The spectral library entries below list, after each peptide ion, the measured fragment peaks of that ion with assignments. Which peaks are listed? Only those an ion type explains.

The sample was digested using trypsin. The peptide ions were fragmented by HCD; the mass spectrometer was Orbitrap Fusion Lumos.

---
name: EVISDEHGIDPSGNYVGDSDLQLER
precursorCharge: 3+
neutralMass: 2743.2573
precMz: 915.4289
peaks:
  136.08: 353  # imm Y
  175.12: 145  # y1+
  185.09: 38  # internal-PS
  201.12: 252  # a2+
  211.11: 42  # b2-H2O+
  229.12: 145  # b2+
  242.15: 27  # internal-LQ
  304.16: 42  # y2+
  356.16: 68  # internal-PSGN
  417.25: 59  # y3+
  423.20: 57  # internal-HGID
  519.22: 49  # internal-PSGNY
  545.31: 67  # y4+
  658.39: 227  # y5+
  773.42: 60  # y6+
  810.36: 43  # b7+
  849.38: 48  # b8-H2O+
  860.45: 252  # y7+
  867.39: 157  # b8+
  952.48: 26  # a9+
  962.46: 55  # b9-H2O+
  975.48: 133  # y8+
  980.47: 78  # b9+
  1014.49: 45  # y9-H2O+
  1032.50: 999  # y9+
  1077.49: 185  # b10-H2O+
  1095.50: 233  # b10+
  1131.57: 346  # y10+
  1261.57: 26  # b12-H2O+
  1294.63: 62  # y11+
  1318.59: 26  # b13-H2O+
  1336.60: 31  # b13+
  1432.64: 49  # b14-H2O+
  1450.65: 99  # b14+
  1649.78: 49  # y15+
Confidence: 99%